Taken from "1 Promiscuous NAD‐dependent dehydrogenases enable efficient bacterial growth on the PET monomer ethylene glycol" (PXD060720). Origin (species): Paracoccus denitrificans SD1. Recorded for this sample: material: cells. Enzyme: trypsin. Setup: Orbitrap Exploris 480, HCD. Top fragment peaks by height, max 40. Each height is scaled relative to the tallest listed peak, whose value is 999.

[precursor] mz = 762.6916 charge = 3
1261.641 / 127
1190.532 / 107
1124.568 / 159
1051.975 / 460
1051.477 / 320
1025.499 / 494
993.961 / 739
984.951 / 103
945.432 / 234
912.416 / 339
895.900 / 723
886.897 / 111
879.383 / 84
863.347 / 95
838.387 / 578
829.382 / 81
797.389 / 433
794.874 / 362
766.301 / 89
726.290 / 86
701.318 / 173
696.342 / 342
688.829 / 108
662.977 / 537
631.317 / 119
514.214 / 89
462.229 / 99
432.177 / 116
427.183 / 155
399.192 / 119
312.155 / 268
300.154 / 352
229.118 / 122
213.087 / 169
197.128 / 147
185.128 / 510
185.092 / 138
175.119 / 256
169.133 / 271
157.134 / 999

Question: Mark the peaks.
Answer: a2 at 157.134, internal PV-CO at 169.133, y1 at 175.119, internal SP at 185.092, b2 at 185.128, internal PV at 197.128, internal DP at 213.087, internal ID at 229.118, b3 at 300.154, internal DPV at 312.155, internal DPVD at 427.183, y4 at 462.229, y11++ at 631.317, y18+++ at 662.977, y12++ at 688.829, y6 at 696.342, y19+++ at 701.318, y14++ at 794.874, y7 at 797.389, y15-H2O++ at 829.382, y15++ at 838.387, y16-H2O++ at 886.897, y16++ at 895.900, y8 at 912.416, y17++ at 945.432, y18-H2O++ at 984.951, y18++ at 993.961, y9 at 1025.499, y19++ at 1051.477, y19++ M+1 at 1051.975, y10 at 1124.568

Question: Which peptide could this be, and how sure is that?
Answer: AIDPVDSPDDHVIDTPHTADR, 0.99